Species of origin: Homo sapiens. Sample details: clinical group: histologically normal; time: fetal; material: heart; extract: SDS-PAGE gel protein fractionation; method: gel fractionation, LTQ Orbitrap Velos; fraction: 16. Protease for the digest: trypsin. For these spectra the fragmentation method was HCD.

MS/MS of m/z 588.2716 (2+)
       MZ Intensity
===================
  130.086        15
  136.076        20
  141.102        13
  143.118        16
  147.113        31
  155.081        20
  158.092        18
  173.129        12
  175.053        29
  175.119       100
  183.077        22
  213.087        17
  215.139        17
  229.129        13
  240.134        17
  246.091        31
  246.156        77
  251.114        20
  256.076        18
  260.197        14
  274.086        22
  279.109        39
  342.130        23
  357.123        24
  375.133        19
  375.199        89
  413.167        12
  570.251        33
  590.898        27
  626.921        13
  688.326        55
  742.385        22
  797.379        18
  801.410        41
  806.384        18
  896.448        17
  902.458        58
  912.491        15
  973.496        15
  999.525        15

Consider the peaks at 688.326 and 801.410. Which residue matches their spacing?
The gap is 113.084, which matches leucine or isoleucine (L/I), residue mass 113.084.

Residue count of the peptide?
The peptide has 10 residues.

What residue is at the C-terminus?
The residue is arginine (R).

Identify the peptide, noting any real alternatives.
[+42.0106]-C[+57.0215]ATITPDEAR
How sure: 99%

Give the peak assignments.
158.092  y1-NH3
175.053  a1
175.119  y1
213.087  int PD
215.139  int TI
229.129  y2-NH3
246.091  a2
246.156  y2
256.076  b2-H2O
274.086  b2
342.130  int PDE
357.123  b3-H2O
375.133  b3
375.199  y3
413.167  int PDEA
570.251  y5-NH3
688.326  y6
801.410  y7
902.458  y8
973.496  y9